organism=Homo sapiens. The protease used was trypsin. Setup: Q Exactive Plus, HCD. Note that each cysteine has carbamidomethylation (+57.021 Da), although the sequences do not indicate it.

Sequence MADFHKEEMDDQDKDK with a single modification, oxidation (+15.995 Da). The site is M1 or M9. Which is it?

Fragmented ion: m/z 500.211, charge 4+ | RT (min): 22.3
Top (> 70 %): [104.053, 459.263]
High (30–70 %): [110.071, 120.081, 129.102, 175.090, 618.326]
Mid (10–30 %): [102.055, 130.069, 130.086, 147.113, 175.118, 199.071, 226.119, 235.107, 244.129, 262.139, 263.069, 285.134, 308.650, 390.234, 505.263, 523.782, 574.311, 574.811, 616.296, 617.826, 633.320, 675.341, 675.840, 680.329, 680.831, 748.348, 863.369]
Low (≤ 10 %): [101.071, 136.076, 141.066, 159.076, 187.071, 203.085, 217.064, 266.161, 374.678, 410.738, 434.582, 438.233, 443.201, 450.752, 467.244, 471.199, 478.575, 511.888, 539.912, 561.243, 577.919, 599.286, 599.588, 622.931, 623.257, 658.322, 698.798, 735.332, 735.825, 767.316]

Fits M9, not M1: b2 at 203.085, y12^3 at 511.888 and y11^2 at 698.798. The modified residue is M9: MADFHKEEM(+15.99)DDQDKDK.

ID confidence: 98%
Identified fragments: [(101.071, "Imm-Q"), (102.055, "Imm-E"), (104.053, "Imm-M"), (110.071, "Imm-H"), (120.081, "Imm-F"), (129.102, "y1-18"), (130.086, "y1-17"), (147.113, "y1"), (159.076, "internal AD-28"), (175.090, "a2"), (187.071, "internal AD"), (203.085, "b2"), (244.129, "y2-18"), (262.139, "y2"), (263.069, "internal M(+15.99)D"), (266.161, "internal HK"), (285.134, "internal FH"), (308.650, "y5-17^2"), (374.678, "y6^2"), (390.234, "y3"), (471.199, "internal ADFH"), (505.263, "y4"), (511.888, "y12^3"), (616.296, "y5-17"), (622.931, "y15^3"), (633.320, "y5"), (698.798, "y11^2"), (748.348, "y6"), (863.369, "y7")]